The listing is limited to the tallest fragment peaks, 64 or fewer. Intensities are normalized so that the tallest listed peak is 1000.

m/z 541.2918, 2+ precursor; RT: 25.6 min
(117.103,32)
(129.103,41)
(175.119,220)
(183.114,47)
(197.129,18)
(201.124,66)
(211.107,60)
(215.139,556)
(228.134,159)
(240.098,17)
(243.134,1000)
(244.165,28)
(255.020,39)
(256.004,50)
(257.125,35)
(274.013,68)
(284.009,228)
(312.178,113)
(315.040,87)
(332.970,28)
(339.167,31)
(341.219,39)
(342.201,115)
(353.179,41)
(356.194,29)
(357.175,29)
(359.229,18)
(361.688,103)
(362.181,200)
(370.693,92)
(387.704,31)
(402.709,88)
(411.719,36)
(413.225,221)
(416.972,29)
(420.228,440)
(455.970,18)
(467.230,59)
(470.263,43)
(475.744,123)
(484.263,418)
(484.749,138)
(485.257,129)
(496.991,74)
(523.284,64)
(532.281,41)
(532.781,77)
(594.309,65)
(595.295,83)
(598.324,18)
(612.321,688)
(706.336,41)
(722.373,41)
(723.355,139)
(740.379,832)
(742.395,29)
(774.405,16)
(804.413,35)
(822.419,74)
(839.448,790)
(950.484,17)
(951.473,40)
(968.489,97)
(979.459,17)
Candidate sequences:
* LEVQQATHR	firm, 99%
Modified residues: none
Theoretical neutral mass: 1080.5676 Da
Precursor mass error: +1.3 ppm
Bond coverage: 8 of 8
Protein: Ataxin-1 (ATXN1, P54253)
Position in protein: 395-403
Interpreted peaks:
- 175.119: y1
- 312.178: y2
- 413.225: y3
- 484.263: y4
- 612.321: y5
- 740.379: y6
- 370.693: y6^2
- 839.448: y7
- 420.228: y7^2
- 968.489: y8
- 484.749: y8^2
- 243.134: b2
- 342.201: b3
- 470.263: b4
- 598.324: b5
- 594.309: y5-H2O
- 595.295: y5-NH3
- 722.373: y6-H2O
- 723.355: y6-NH3
- 361.688: y6-H2O^2
- 362.181: y6-NH3^2
- 822.419: y7-NH3
- 411.719: y7-NH3^2
- 950.484: y8-H2O
- 951.473: y8-NH3
- 475.744: y8-H2O^2
- 215.139: a2
- 532.281: p-H2O^2
- 532.781: p-NH3^2
- 228.134: VQ internal
- 257.125: QQ internal
- 339.167: EVQ-H2O internal
- 356.194: VQQ internal
- 357.175: EVQ internal

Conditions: Organism: Homo sapiens. Fragmented by HCD.